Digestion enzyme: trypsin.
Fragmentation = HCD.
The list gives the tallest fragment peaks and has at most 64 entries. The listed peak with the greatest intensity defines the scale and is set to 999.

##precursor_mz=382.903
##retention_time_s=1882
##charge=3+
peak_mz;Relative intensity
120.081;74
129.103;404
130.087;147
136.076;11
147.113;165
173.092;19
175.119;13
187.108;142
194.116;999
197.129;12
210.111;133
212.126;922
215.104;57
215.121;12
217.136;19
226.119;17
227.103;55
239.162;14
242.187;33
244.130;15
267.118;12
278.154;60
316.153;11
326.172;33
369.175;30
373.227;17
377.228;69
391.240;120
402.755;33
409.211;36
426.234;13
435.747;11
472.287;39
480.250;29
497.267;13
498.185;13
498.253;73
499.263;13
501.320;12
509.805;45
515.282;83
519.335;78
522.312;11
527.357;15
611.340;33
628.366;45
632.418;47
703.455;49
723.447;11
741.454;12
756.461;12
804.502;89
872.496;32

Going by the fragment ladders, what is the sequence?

The precursor sits at m/z 382.903 with charge 3+, so the neutral mass is 1145.687 Da.

With water plus a proton (19.018) as the starting point, the y ladder from the C-terminus reads:
y1 147.113: +128.095 = K
y2 278.154: +131.041 = M
y3 391.240: +113.086 = L/I
y4 519.335: +128.095 = K
y5 632.418: +113.083 = L/I
y6 703.455: +71.037 = A
y7 804.502: +101.047 = T
MH+ exceeds the last y ion by 342.19, corresponding to possibly R + W

b series (read from the N-terminus; start 1.007, a proton):
b2 244.130: +243.123 = possibly D + K, or R + S
b? 515.282: +271.152 = unidentified residues
b? 628.366: +113.084 = L/I
b? 756.461: +128.095 = K
End of the b ladder to MH+ - H2O: 372.22 = unidentified residues

Across the two ladders, b 244.130 to the complement of y 804.502: 99.07 = V

From these steps alone: (243.123 Da)VTALKLMK. L is written for L/I.

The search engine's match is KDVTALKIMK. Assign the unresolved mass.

243.123 = KD (calculated 243.122)
Its calculated mass is 1145.684 Da, and the precursor gives 1145.687.

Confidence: confident
Explained peaks: {"y1 +K": 147.11, "y2 +M": 278.15, "y3 +I": 391.24, "y4 +K": 519.34, "y5 +L": 632.42, "y6 +A": 703.46, "y7 +T": 804.50, "y7++": 402.76, "y9++ +DV": 509.81, "b2 +KD": 244.13, "b5 +VTA": 515.28, "b6 +L": 628.37, "b7 +K": 756.46, "y1-H2O": 129.10, "y1-NH3": 130.09, "y3-H2O": 373.23, "y4-H2O": 501.32, "b2-H2O": 226.12, "b2-NH3": 227.10, "b3-NH3": 326.17, "b4-H2O": 426.23, "b5-H2O": 497.27, "b5-NH3": 498.25, "b6-NH3": 611.34, "precursor-NH3+++": 377.23, "internal-DVT": 316.15}